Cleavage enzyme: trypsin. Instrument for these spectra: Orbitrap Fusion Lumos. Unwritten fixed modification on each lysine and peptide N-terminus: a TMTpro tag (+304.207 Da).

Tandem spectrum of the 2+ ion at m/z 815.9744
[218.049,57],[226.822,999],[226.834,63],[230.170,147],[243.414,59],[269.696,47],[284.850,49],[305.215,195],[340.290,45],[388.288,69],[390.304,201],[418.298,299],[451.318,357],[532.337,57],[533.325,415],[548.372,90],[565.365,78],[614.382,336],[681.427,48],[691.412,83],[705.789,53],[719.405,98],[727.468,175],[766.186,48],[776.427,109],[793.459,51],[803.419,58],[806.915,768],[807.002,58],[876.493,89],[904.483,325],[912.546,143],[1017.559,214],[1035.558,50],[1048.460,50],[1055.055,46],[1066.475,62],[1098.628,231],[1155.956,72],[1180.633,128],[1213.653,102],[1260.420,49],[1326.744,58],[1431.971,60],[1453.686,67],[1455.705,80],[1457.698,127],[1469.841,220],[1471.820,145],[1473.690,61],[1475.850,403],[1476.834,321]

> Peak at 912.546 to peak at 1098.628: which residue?
The gap comes to 186.082. The residue that fits is tryptophan (W), residue mass 186.079.

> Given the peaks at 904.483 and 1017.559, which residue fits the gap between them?
Difference 113.076, in line with leucine or isoleucine (L/I) (residue mass 113.084).

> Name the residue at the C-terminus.
Lysine [K].

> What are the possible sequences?
* LDWGQIYK - very strong

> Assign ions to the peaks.
305.215 (whole tag) | 390.304 (a1) | 418.298 (b1) | 451.318 (y1) | 533.325 (b2) | 614.382 (y2) | 691.412 (a3) | 719.405 (b3) | 727.468 (y3) | 776.427 (b4) | 876.493 (a5) | 904.483 (b5) | 912.546 (y5) | 1017.559 (b6) | 1098.628 (y6) | 1180.633 (b7) | 1213.653 (y7)

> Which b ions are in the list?
b1, b2, b3, b4, b5, b6 and b7.

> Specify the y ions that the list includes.
y1, y2, y3, y5, y6 and y7.

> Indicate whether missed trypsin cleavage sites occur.
None.